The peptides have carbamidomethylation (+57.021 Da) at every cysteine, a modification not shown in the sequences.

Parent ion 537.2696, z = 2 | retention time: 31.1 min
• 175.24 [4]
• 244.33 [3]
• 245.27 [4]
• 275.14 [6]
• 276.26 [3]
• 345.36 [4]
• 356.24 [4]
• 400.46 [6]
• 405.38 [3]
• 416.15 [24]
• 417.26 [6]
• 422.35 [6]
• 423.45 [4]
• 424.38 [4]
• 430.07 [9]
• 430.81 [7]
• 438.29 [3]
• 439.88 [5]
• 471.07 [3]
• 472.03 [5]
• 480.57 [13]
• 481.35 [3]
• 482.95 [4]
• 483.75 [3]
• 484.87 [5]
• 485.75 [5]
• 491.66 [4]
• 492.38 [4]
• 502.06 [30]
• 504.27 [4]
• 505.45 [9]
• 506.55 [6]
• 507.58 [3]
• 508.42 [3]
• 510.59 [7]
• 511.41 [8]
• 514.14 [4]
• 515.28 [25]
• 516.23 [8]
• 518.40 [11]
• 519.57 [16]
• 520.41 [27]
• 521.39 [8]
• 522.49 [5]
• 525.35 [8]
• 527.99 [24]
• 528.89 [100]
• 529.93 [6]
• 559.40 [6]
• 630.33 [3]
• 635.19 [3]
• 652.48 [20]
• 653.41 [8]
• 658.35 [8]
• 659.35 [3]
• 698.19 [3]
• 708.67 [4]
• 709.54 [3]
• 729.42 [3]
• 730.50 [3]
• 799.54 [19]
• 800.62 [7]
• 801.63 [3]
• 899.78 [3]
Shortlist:
#1 NCFHVAAVR - 99%
Modified residues: only the fixed ones | Precursor error: +0.9 ppm | Explained intensity: 29% | Bond coverage: 7 of 8 | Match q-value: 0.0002 | Protein match: N-terminal EF-hand calcium-binding protein 2 (Necab2, Q91ZP9) | Residues: 321-329 | Taxon: Mus musculus | Neutral mass: 1072.525 Da
Labelled peaks: y1 175.24 | y3 345.36 | y4 416.15 | y5 515.28 | y6 652.48 | y7 799.54 | y8^2+ 480.57 | b2 275.14 | b3 422.35 | b4 559.40 | b5 658.35 | b6 729.42 | y4 iso1 417.26 | y5 iso1 516.23 | y6 iso1 653.41 | b5 iso1 659.35

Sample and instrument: Derived from Mus musculus. enzyme=trypsin. Instrument: LTQ Orbitrap; fragmentation: CID. Fragment m/z values are accurate only to about 0.5.